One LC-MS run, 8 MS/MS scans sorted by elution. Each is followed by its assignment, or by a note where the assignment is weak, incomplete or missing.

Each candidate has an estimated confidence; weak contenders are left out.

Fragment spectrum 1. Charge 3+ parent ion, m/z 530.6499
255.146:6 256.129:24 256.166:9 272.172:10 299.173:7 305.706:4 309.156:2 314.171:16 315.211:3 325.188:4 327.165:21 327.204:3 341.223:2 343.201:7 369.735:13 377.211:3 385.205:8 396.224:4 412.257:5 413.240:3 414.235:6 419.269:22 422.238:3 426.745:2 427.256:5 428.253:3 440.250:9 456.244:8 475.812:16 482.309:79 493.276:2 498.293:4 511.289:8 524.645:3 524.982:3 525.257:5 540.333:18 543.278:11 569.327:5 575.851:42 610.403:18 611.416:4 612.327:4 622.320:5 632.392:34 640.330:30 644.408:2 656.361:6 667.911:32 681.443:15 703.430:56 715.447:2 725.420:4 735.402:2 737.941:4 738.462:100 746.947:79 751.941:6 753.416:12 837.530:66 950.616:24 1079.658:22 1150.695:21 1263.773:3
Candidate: PSAALAEIVGAKPLPR, probability 99%
Interpreted peaks:
255.146 6 y2-NH3
256.129 24 b3
256.166 9 int(AAL)
272.172 10 y2
299.173 7 a4
305.706 4 y5 2+
309.156 2 b4-H2O
314.171 16 int(LAE)
315.211 3 none
325.188 4 none
327.165 21 b4
327.204 3 int(AALA)
341.223 2 y6 2+
343.201 7 none
369.735 13 y7 2+
377.211 3 none
385.205 8 int(ALAE)
396.224 4 none
412.257 5 a5
413.240 3 int(AEIV)
414.235 6 none
419.269 22 y8 2+
422.238 3 b5-H2O
426.745 2 none
427.256 5 int(LAEI)
428.253 3 none
440.250 9 b5
456.244 8 none
475.812 16 y9 2+
482.309 79 y4
493.276 2 b6-H2O
498.293 4 none
511.289 8 b6
524.645 3 parent-H2O 3+
524.982 3 parent-H2O 3+ isotope
525.257 5 none
540.333 18 y10 2+
543.278 11 none
569.327 5 none
575.851 42 y11 2+
610.403 18 y5
611.416 4 none
612.327 4 none
622.320 5 b7-H2O
632.392 34 y12 2+
640.330 30 b7
644.408 2 none
656.361 6 none
667.911 32 y13 2+
681.443 15 y6
703.430 56 y14 2+
715.447 2 none
725.420 4 a8
735.402 2 b8-H2O
737.941 4 y15-H2O 2+
738.462 100 y7
746.947 79 y15 2+
751.941 6 none
753.416 12 b8
837.530 66 y8
950.616 24 y9
1079.658 22 y10
1150.695 21 y11
1263.773 3 y12

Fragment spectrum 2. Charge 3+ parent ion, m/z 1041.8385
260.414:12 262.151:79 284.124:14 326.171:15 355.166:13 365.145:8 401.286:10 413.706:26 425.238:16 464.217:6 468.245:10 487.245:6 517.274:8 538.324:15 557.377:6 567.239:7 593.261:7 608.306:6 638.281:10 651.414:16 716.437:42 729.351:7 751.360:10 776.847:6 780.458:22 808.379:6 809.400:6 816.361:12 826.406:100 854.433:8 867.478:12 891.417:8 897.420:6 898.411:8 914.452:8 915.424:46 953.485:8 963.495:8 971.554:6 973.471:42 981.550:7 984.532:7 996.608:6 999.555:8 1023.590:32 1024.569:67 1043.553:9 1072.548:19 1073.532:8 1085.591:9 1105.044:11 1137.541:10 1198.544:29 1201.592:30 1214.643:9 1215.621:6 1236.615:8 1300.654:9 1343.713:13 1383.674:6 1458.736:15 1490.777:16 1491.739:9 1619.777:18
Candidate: VVAQN[+0.9840]GMDVPGEPGEAIGTVEVFPPDINDR, probability 80%
Interpreted peaks:
260.414 12 none
262.151 79 none
284.124 14 int(PGE)
326.171 15 int(PDI)
355.166 13 none
365.145 8 none
401.286 10 none
413.706 26 y7 2+
425.238 16 none
464.217 6 none
468.245 10 int(PGEAI)
487.245 6 y8 2+
517.274 8 y4
538.324 15 none
557.377 6 none
567.239 7 int(PGEPGE)
593.261 7 none
608.306 6 none
638.281 10 none
651.414 16 none
716.437 42 none
729.351 7 y6
751.360 10 none
776.847 6 none
780.458 22 none
808.379 6 none
809.400 6 none
816.361 12 b8
826.406 100 y7
854.433 8 none
867.478 12 none
891.417 8 none
897.420 6 b9-H2O
898.411 8 b9-NH3
914.452 8 none
915.424 46 b9
953.485 8 none
963.495 8 y18 2+
971.554 6 none
973.471 42 y8
981.550 7 none
984.532 7 none
996.608 6 none
999.555 8 none
1023.590 32 none
1024.569 67 none
1043.553 9 none
1072.548 19 y9
1073.532 8 none
1085.591 9 none
1105.044 11 y21 2+
1137.541 10 none
1198.544 29 b12
1201.592 30 y10
1214.643 9 none
1215.621 6 none
1236.615 8 none
1300.654 9 y11
1343.713 13 none
1383.674 6 y12-H2O
1458.736 15 y13
1490.777 16 none
1491.739 9 none
1619.777 18 none

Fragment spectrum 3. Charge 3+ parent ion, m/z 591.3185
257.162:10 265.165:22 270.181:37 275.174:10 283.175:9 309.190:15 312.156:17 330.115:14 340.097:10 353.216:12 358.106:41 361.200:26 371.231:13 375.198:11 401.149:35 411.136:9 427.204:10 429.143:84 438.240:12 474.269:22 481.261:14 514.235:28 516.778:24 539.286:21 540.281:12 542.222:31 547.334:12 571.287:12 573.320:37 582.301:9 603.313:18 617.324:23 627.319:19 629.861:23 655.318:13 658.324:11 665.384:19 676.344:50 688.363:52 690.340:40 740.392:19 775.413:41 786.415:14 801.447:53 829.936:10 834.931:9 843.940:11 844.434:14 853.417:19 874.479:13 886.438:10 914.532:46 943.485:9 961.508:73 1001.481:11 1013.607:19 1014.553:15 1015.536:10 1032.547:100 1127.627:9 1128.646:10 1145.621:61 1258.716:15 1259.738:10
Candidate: LSE[-18.0106]MALLASVVHTYQK, probability 80% / LS[-18.0106]EMALLASVVHTYQK, probability 10%
Same sequence; the site is what is uncertain.
Interpreted peaks (first sequence):
257.162 10 y2-H2O
265.165 22 none
270.181 37 none
275.174 10 y2
283.175 9 none
309.190 15 none
312.156 17 b3
330.115 14 int(SE[-18.0106]M)
340.097 10 none
353.216 12 none
358.106 41 none
361.200 26 none
371.231 13 int(LASV)
375.198 11 none
401.149 35 int(SE[-18.0106]MA)
411.136 9 none
427.204 10 int(E[-18.0106]MAL)
429.143 84 none
438.240 12 y3
474.269 22 none
481.261 14 y8 2+
514.235 28 b5
516.778 24 y9 2+
539.286 21 y4
540.281 12 none
542.222 31 none
547.334 12 none
571.287 12 none
573.320 37 y10 2+
582.301 9 none
603.313 18 none
617.324 23 none
627.319 19 b6
629.861 23 y11 2+
655.318 13 none
658.324 11 y5-H2O
665.384 19 y12 2+
676.344 50 y5
688.363 52 none
690.340 40 none
740.392 19 b7
775.413 41 y6
786.415 14 y14 2+
801.447 53 none
829.936 10 y15 2+
834.931 9 none
843.940 11 none
844.434 14 none
853.417 19 none
874.479 13 y7
886.438 10 none
914.532 46 none
943.485 9 none
961.508 73 y8
1001.481 11 none
1013.607 19 none
1014.553 15 y9-H2O
1015.536 10 y9-NH3
1032.547 100 y9
1127.627 9 y10-H2O
1128.646 10 none
1145.621 61 y10
1258.716 15 y11
1259.738 10 none

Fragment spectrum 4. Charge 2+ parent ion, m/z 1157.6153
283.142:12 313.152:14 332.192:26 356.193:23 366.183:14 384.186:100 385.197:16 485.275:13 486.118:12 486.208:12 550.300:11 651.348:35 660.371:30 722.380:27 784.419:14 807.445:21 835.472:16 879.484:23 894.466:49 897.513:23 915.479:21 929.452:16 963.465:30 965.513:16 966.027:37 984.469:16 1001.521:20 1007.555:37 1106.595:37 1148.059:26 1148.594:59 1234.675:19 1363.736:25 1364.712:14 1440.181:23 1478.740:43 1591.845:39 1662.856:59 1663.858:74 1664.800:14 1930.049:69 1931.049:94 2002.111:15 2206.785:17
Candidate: TPNAPAVALDEQVLSFSQLNAK isolated at M+1, probability 99%
Interpreted peaks:
283.142 12 int(PNA)
313.152 14 b3
332.192 26 y3
356.193 23 a4
366.183 14 b4-H2O
384.186 100 b4
385.197 16 none
485.275 13 none
486.118 12 none
486.208 12 none
550.300 11 int(PNAPAV)
651.348 35 b7
660.371 30 y6
722.380 27 b8
784.419 14 none
807.445 21 y7
835.472 16 b9
879.484 23 none
894.466 49 y8
897.513 23 none
915.479 21 none
929.452 16 none
963.465 30 none
965.513 16 y18 2+
966.027 37 none
984.469 16 none
1001.521 20 none
1007.555 37 y9
1106.595 37 y21 2+
1148.059 26 none
1148.594 59 parent-NH3 2+
1234.675 19 y11
1363.736 25 y12
1364.712 14 none
1440.181 23 none
1478.740 43 y13
1591.845 39 y14
1662.856 59 y15
1663.858 74 y15 isotope
1664.800 14 none
1930.049 69 y18
1931.049 94 y18 isotope
2002.111 15 none
2206.785 17 none

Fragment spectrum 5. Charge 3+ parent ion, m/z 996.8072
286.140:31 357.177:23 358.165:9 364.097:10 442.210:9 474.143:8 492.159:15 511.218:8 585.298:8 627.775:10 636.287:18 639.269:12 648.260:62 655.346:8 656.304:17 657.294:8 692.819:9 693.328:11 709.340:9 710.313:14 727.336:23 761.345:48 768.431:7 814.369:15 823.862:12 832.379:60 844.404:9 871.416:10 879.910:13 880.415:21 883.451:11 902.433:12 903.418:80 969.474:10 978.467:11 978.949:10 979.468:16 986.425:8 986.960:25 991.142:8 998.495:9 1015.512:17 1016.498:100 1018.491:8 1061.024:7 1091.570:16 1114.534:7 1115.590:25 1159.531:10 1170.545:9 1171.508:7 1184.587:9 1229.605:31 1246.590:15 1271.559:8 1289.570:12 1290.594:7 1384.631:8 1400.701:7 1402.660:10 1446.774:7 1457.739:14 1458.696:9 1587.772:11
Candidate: DVAAGNQASGDTTTLEDLNVLAALRQN[+0.9840]DD, probability 90%
Interpreted peaks:
286.140 31 b3
357.177 23 b4
358.165 9 none
364.097 10 y3
442.210 9 none
474.143 8 y4-H2O
492.159 15 y4
511.218 8 b6-NH3
585.298 8 none
627.775 10 none
636.287 18 none
639.269 12 b7-NH3
648.260 62 y5
655.346 8 none
656.304 17 b7
657.294 8 none
692.819 9 none
693.328 11 none
709.340 9 b8-H2O
710.313 14 b8-NH3
727.336 23 b8
761.345 48 y6
768.431 7 none
814.369 15 b9
823.862 12 none
832.379 60 y7
844.404 9 none
871.416 10 none
879.910 13 none
880.415 21 none
883.451 11 none
902.433 12 none
903.418 80 y8
969.474 10 none
978.467 11 none
978.949 10 none
979.468 16 none
986.425 8 b11
986.960 25 none
991.142 8 parent-NH3 3+
998.495 9 y9-H2O
1015.512 17 none
1016.498 100 y9
1018.491 8 none
1061.024 7 none
1091.570 16 none
1114.534 7 none
1115.590 25 y10
1159.531 10 none
1170.545 9 none
1171.508 7 b13-NH3
1184.587 9 none
1229.605 31 y11
1246.590 15 none
1271.559 8 b14-H2O
1289.570 12 b14
1290.594 7 none
1384.631 8 b15-H2O
1400.701 7 none
1402.660 10 b15
1446.774 7 none
1457.739 14 y13
1458.696 9 none
1587.772 11 none

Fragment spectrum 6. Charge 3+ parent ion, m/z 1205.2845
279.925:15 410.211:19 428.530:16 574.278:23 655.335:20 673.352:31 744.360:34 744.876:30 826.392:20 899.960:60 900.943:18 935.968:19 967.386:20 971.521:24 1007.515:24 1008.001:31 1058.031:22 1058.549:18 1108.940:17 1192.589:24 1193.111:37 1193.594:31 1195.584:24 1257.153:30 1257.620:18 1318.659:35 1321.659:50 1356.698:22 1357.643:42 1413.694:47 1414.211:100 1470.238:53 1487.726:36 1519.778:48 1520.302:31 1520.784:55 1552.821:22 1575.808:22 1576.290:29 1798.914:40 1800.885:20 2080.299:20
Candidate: VASSTQVINAEQGLVTGSAPLTPIQHWFFDQNR isolated at M+2, probability 90%
Interpreted peaks:
279.925 15 none
410.211 19 none
428.530 16 none
574.278 23 b6
655.335 20 b7-H2O
673.352 31 b7
744.360 34 y11 2+
744.876 30 none
826.392 20 y6
899.960 60 y14 2+
900.943 18 none
935.968 19 none
967.386 20 none
971.521 24 b10
1007.515 24 y17 2+
1008.001 31 none
1058.031 22 y18 2+
1058.549 18 none
1108.940 17 none
1192.589 24 y21 2+
1193.111 37 none
1193.594 31 none
1195.584 24 none
1257.153 30 none
1257.620 18 none
1318.659 35 none
1321.659 50 none
1356.698 22 y24 2+
1357.643 42 none
1413.694 47 y25 2+
1414.211 100 none
1470.238 53 y26 2+
1487.726 36 y11
1519.778 48 y27 2+
1520.302 31 none
1520.784 55 none
1552.821 22 none
1575.808 22 none
1576.290 29 none
1798.914 40 y14
1800.885 20 none
2080.299 20 none

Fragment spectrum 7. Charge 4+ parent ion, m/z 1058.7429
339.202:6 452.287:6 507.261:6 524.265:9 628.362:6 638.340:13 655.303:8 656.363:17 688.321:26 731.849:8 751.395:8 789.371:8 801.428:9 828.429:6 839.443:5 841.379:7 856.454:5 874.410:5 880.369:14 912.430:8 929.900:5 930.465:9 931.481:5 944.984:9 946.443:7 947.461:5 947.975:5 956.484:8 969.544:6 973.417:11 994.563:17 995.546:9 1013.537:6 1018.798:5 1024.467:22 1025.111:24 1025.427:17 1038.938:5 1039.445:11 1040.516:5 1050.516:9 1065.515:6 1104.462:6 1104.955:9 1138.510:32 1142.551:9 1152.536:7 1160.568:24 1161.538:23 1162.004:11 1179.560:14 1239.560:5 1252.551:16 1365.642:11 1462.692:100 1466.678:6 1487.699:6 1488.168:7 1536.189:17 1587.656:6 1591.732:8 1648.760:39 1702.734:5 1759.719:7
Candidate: TEKVETLETEPPDLTNILMMSVGN[+0.9840]GC[+57.0215]MSSYLTPHFC[+57.0215]K isolated at M+1, probability 90%
Interpreted peaks:
339.202 6 none
452.287 6 none
507.261 6 b9-H2O 2+
524.265 9 y8-H2O 2+
628.362 6 none
638.340 13 none
655.303 8 none
656.363 17 none
688.321 26 y5
731.849 8 none
751.395 8 none
789.371 8 y6
801.428 9 b7
828.429 6 none
839.443 5 none
841.379 7 none
856.454 5 none
874.410 5 none
880.369 14 y15 2+
912.430 8 none
929.900 5 y16 2+
930.465 9 b8
931.481 5 none
944.984 9 none
946.443 7 none
947.461 5 b17-NH3 2+
947.975 5 none
956.484 8 none
969.544 6 none
973.417 11 y17 2+
994.563 17 none
995.546 9 none
1013.537 6 none
1018.798 5 none
1024.467 22 y27 3+
1025.111 24 none
1025.427 17 none
1038.938 5 y18 2+
1039.445 11 y18 2+ isotope
1040.516 5 none
1050.516 9 none
1065.515 6 y8
1104.462 6 y19 2+
1104.955 9 y19 2+ isotope
1138.510 32 none
1142.551 9 b10-H2O
1152.536 7 y9
1160.568 24 b10
1161.538 23 none
1162.004 11 none
1179.560 14 none
1239.560 5 y10
1252.551 16 none
1365.642 11 none
1462.692 100 none
1466.678 6 none
1487.699 6 b27-H2O 2+
1488.168 7 b27-NH3 2+
1536.189 17 y27 2+
1587.656 6 y13
1591.732 8 y28-H2O 2+
1648.760 39 none
1702.734 5 y14
1759.719 7 y15

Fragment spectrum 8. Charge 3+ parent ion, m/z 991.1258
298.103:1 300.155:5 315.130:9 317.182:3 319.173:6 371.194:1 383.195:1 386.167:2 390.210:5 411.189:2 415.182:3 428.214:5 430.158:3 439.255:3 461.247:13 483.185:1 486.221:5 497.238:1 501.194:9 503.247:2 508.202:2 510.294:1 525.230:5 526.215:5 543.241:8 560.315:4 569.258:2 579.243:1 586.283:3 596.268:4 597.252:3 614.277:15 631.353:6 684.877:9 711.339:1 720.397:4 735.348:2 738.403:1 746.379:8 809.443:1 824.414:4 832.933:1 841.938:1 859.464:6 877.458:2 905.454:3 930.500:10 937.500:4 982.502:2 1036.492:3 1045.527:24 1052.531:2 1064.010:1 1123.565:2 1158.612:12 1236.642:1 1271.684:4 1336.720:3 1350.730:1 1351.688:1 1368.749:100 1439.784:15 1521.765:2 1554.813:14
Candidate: EAVEC[+57.0215]ETQFAQDLLSGGVMGLSVQDMR isolated at M+1, probability 55% / QRQEAYRSDITYGQNNEFGFDYLR isolated at M+1, probability 10%
More than one sequence is compatible with the scan.
Interpreted peaks (first sequence):
298.103 1 none
300.155 5 b3
315.130 9 none
317.182 3 none
319.173 6 none
371.194 1 none
383.195 1 none
386.167 2 none
390.210 5 none
411.189 2 b4-H2O
415.182 3 none
428.214 5 none
430.158 3 none
439.255 3 none
461.247 13 none
483.185 1 none
486.221 5 none
497.238 1 none
501.194 9 none
503.247 2 none
508.202 2 none
510.294 1 none
525.230 5 none
526.215 5 none
543.241 8 none
560.315 4 none
569.258 2 none
579.243 1 none
586.283 3 none
596.268 4 none
597.252 3 none
614.277 15 none
631.353 6 none
684.877 9 none
711.339 1 none
720.397 4 none
735.348 2 y6
738.403 1 none
746.379 8 none
809.443 1 none
824.414 4 none
832.933 1 none
841.938 1 none
859.464 6 none
877.458 2 none
905.454 3 y8
930.500 10 none
937.500 4 none
982.502 2 none
1036.492 3 y9
1045.527 24 none
1052.531 2 none
1064.010 1 none
1123.565 2 none
1158.612 12 none
1236.642 1 none
1271.684 4 none
1336.720 3 none
1350.730 1 none
1351.688 1 none
1368.749 100 none
1439.784 15 none
1521.765 2 none
1554.813 14 none

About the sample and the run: Organism(s): Myxococcus xanthus DK 1622. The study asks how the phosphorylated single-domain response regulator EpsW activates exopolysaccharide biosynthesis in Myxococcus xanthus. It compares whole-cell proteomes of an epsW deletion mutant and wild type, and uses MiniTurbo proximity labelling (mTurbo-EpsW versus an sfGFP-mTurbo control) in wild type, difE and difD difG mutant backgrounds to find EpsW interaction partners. Experimental condition: strain: DK1622 background; material: cells. Enzymatic digestion was performed using trypsin. Instrument = Orbitrap Exploris 480; fragmentation = HCD.